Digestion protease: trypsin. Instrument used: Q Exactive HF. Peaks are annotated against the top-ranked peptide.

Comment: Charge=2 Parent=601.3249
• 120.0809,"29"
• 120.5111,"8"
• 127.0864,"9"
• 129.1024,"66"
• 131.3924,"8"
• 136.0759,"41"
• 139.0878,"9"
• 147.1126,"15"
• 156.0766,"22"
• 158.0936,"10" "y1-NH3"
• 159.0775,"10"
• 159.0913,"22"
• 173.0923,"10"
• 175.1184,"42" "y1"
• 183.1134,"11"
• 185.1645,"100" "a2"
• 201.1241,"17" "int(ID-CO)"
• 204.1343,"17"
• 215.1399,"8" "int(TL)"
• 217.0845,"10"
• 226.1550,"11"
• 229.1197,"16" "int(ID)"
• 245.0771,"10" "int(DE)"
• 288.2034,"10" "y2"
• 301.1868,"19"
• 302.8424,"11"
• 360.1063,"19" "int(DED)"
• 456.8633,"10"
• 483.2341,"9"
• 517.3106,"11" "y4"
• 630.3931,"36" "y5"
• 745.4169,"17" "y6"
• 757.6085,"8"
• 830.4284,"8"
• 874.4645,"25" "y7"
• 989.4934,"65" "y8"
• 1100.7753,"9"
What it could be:
1. VIDEDLQTLR (prob. 99%)
Modified residues: none
Chemical formula: C51H88N14O19
Error: +0.2 ppm
From protein: Cucumopine synthase C-terminal helical bundle domain-containing protein (ALT_6591, A0AAN4PLY5)
Protein positions: 117-126
Measured neutral mass: 1200.635 Da
Stretches of unproven order: V1-I2, Q7-T8